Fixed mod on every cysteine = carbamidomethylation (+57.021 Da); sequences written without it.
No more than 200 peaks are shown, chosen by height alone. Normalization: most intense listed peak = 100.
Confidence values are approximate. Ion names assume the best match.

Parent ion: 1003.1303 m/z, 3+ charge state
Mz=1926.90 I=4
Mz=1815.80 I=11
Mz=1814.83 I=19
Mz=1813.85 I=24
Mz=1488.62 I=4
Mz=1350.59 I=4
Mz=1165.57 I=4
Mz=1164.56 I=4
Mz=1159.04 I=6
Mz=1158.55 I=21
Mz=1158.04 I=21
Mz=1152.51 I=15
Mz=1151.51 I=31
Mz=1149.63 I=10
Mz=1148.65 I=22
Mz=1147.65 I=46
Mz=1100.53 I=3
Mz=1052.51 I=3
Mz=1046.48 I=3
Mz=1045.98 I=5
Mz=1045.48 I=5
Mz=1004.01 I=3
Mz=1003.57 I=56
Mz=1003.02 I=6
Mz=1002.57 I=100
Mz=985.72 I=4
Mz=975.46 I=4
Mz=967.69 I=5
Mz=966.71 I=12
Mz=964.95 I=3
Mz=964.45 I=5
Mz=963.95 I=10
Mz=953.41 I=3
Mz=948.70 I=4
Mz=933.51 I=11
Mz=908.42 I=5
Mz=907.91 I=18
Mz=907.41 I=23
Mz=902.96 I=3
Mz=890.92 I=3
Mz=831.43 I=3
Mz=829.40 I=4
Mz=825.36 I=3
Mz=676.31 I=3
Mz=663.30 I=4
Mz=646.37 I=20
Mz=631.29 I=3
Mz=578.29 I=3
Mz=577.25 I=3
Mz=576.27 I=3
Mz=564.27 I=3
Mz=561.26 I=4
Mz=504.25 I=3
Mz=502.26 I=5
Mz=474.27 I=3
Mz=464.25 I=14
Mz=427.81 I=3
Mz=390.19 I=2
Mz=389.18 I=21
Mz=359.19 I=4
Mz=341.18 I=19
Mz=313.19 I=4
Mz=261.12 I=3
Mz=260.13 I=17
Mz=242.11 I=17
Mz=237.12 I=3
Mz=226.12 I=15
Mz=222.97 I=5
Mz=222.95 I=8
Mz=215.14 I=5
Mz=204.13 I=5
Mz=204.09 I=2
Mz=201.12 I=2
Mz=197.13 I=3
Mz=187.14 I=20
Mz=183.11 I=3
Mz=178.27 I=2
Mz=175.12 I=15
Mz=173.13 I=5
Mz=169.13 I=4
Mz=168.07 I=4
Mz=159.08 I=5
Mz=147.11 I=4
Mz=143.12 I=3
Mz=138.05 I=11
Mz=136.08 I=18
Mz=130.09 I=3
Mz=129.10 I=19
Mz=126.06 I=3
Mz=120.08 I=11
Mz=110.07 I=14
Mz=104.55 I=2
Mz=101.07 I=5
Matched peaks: 147.11: y1, 204.13: y2, 464.25: y4, 578.29: y5, 953.41: y9, 1151.51: y11, 907.41: y17 2+, 1926.90: y18, 963.95: y18 2+, 1045.48: y19 2+, 1158.04: y21 2+, 159.08: b2, 260.13: b3, 359.19: b4, 129.10: y1-H2O, 130.09: y1-NH3, 242.11: b3-H2O, 341.18: b4-H2O, 561.26: b6-H2O, 389.18: int PQY, 502.26: int PQYL, 101.07: Q immonium, 110.07: H immonium, 136.08: Y immonium, 390.19: int PQY 13C, 907.91: y17 2+ 13C, 908.42: y17 2+ 13C2, 964.45: y18 2+ 13C, 964.95: y18 2+ 13C2, 1045.98: y19 2+ 13C, 1046.48: y19 2+ 13C2, 1152.51: y11 13C, 1158.55: y21 2+ 13C, 1159.04: y21 2+ 13C2
Assignment: SATVYGNPQYLPLDEAHPTGGCTNPYGK
ID confidence: very likely, 90%
Runners-up: n/a
PTMs: only the fixed ones | Molecular formula: C132H195N35O44S | Error: -4.2 ppm | From protein: UDP-glucose 4-epimerase (GALE, Q14376) | Taxon: Homo sapiens | Residues the ladder does not order: S1-A2, Y5-N7, P8-Q9, P12-H17, P18-T19, G20-T23, P25-Y26

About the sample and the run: Origin (species): Homo sapiens. Conditions of this sample: material: liver tissue; method: LC-MS/MS, Q Exactive HF. How were the ions fragmented? By HCD.